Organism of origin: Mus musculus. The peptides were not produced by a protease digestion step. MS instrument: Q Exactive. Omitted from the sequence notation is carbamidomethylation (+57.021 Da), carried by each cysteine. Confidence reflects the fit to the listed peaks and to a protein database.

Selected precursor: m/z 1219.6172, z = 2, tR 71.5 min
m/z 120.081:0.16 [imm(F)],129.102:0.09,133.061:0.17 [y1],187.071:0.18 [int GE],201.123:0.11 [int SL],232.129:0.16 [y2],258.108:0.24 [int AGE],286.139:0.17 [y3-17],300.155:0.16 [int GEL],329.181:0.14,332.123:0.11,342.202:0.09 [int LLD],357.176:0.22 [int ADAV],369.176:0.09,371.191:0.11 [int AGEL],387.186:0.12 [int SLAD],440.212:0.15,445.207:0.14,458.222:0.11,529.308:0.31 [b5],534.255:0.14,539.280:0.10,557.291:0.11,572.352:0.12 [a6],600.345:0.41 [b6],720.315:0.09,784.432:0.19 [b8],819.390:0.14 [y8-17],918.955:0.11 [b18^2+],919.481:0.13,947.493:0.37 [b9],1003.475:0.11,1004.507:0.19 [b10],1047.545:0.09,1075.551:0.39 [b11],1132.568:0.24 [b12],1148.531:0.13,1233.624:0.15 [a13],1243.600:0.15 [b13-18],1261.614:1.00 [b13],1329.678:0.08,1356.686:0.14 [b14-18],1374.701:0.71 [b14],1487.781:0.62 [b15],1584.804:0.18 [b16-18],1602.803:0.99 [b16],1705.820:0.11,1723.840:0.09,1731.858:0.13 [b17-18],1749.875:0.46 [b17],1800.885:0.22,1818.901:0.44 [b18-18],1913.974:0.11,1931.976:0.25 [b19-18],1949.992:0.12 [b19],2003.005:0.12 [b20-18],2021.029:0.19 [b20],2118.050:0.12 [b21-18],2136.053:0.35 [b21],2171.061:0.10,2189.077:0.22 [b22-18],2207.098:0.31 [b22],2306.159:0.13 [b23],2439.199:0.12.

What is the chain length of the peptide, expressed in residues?
The peptide is 24 residues long.

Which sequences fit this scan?
LGTTRAPSYGAGELLDFSLADAVN
Confidence: 99%